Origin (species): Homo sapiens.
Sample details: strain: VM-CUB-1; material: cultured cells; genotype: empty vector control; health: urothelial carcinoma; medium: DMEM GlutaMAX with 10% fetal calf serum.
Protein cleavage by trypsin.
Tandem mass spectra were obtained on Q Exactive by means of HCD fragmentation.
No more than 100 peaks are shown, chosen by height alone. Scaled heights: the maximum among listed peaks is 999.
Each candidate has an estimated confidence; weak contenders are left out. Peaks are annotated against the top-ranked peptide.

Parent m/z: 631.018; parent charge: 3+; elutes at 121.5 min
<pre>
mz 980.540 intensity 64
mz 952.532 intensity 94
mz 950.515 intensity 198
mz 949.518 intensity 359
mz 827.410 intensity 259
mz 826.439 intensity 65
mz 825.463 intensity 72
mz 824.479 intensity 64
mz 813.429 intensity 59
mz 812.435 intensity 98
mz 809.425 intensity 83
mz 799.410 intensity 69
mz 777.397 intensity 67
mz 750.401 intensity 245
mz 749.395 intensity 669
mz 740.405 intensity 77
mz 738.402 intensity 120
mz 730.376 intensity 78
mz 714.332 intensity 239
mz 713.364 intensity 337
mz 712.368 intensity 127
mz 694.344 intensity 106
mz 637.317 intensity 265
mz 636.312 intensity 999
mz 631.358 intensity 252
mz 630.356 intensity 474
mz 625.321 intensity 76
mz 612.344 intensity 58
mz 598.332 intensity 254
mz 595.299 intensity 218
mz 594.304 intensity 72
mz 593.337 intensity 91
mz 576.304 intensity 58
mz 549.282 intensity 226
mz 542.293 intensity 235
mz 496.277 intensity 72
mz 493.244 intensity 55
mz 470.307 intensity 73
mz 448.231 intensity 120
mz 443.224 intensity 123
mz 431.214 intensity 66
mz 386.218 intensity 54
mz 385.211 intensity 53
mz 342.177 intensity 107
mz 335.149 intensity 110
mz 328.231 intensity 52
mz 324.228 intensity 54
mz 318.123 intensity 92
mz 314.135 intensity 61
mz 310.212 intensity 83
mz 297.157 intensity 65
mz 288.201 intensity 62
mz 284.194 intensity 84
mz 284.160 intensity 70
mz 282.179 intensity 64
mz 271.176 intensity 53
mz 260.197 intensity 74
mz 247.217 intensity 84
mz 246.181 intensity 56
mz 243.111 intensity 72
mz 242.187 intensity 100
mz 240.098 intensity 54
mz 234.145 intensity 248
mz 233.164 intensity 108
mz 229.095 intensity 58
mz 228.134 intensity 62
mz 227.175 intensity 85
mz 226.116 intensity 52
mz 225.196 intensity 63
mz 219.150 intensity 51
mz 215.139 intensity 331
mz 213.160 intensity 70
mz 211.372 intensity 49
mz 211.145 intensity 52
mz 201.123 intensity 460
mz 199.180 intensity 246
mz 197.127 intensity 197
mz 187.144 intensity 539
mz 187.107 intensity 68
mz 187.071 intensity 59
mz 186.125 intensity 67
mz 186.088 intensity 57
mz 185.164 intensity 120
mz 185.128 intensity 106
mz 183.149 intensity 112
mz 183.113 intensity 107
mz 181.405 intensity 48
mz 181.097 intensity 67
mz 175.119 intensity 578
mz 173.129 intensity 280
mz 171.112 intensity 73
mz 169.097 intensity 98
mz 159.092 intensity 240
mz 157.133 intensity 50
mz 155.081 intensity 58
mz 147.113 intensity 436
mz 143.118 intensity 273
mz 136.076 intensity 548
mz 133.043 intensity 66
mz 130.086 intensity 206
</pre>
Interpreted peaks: y1 = 175.12 | y2 = 335.15 | y3 = 448.23 | y4 = 549.28 | y5 = 636.31 | y6 = 749.40 | y8 = 949.52 | b2 = 201.12 | b4 = 443.22 | b5 = 542.29 | b7 = 730.38 | y2-NH3 = 318.12 | y3-NH3 = 431.21 | b2-H2O = 183.11 | b3-H2O = 297.16 | b7-H2O = 712.37 | b8-NH3 = 826.44 | a2 = 173.13 | int. NQV = 342.18 | immonium C(cam) = 133.04 | y5 isotope = 637.32 | y6 isotope = 750.40 | y8 isotope = 950.52
Call: LSNQVSTIVSLLSTLC[Carbamidomethyl]R, very high
Chemical formula: C80H143N23O27S
Calculated monoisotopic mass: 1890.0244 Da
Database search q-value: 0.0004
Taxon: Homo sapiens